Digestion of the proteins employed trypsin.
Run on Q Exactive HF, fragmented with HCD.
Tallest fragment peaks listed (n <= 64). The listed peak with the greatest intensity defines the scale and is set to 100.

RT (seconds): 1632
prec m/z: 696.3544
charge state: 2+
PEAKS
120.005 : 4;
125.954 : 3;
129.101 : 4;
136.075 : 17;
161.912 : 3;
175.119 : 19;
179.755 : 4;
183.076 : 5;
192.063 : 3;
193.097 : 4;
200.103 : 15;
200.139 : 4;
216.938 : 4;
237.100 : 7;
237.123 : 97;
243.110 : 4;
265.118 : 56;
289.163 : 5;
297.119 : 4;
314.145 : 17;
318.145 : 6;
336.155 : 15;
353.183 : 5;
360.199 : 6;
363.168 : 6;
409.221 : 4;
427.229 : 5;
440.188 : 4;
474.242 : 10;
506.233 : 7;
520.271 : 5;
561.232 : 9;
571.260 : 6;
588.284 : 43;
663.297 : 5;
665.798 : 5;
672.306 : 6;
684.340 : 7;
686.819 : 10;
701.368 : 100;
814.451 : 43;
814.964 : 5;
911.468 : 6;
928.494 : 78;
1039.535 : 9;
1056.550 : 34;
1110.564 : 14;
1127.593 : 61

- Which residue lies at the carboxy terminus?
  Arginine, symbol R.

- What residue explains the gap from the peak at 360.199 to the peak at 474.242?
  It works out to 114.043, which fits asparagine (N) (residue mass 114.043).

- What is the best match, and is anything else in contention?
  - TYAQNIINNANR (99%)

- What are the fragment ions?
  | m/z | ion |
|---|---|
| 701.368 | y6 |
| 237.123 | a2 |
| 928.494 | y8 |
| 1127.593 | y10 |
| 265.118 | b2 |
| 588.284 | y5 |
| 814.451 | y7 |
| 1056.550 | y9 |
| 175.119 | y1 |
| 314.145 | AQN internal |
| 136.075 | immonium Y |
| 336.155 | b3 |
| 200.103 | AQ internal |
| 1110.564 | y10-NH3 |
| 474.242 | y4 |
| 1039.535 | y9-NH3 |
| 561.232 | b5-NH3 |
| 684.340 | y6-NH3 |
| 318.145 | b3-H2O |
| 360.199 | y3 |
| 911.468 | y8-NH3 |
| 363.168 | YAQ internal |
| 571.260 | y5-NH3 |
| 427.229 | AQNI internal |
| 289.163 | y2 |
| 520.271 | y9-NH3^2 |
| 243.110 | QN internal |

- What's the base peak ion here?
  m/z 701.368 is identified as y6, representing the last 6 residues (INNANR), charge 1+.

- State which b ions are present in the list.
  b2 and b3.

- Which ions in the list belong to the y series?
  y1, y2, y3, y4, y5, y6, y7, y8, y9 and y10.